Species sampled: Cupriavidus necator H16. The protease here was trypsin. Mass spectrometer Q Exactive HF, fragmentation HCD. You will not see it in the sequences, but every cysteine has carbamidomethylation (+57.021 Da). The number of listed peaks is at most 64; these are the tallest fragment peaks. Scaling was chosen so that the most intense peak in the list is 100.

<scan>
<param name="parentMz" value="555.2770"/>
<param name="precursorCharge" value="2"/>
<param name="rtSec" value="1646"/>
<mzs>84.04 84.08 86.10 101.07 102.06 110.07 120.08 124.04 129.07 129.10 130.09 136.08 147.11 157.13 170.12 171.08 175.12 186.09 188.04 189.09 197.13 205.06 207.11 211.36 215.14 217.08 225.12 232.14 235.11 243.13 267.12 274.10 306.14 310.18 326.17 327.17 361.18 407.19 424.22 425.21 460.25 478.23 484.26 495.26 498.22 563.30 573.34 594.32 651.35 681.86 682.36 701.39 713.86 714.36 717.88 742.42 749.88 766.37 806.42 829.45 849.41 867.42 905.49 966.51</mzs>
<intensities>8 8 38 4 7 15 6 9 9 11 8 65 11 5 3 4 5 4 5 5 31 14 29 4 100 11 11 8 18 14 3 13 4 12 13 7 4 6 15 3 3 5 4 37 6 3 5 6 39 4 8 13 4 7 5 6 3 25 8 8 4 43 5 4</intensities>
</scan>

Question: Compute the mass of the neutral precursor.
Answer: Result 1108.539 Da; calc: (m/z − 1.00728) × 2.

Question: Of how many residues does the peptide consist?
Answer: The peptide has 10 residues.

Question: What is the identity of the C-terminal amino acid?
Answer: K (lysine).

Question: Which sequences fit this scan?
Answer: EITDGVANYK [99%]

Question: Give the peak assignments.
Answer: 147.11 is y1 | 310.18 is y2 | 424.22 is y3 | 495.26 is y4 | 594.32 is y5 | 651.35 is y6 | 766.37 is y7 | 867.42 is y8 | 243.13 is b2 | 129.10 is y1-H2O | 130.09 is y1-NH3 | 407.19 is y3-NH3 | 478.23 is y4-NH3 | 849.41 is y8-H2O | 425.21 is y8-H2O(2+) | 225.12 is b2-H2O | 498.22 is b5-H2O | 102.06 is a1 | 215.14 is a2 | 186.09 is int(AN) | 189.09 is int(TD-CO) | 217.08 is int(TD) | 274.10 is int(TDG) | 84.04 is immonium E-H2O | 84.08 is immonium K-NH3 | 86.10 is immonium L/I | 136.08 is immonium Y

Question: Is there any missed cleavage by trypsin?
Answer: Count: 0.

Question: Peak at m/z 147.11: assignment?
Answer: The ion y1 gives the peak at m/z 147.11; it corresponds to the last residue (K), charge 1+.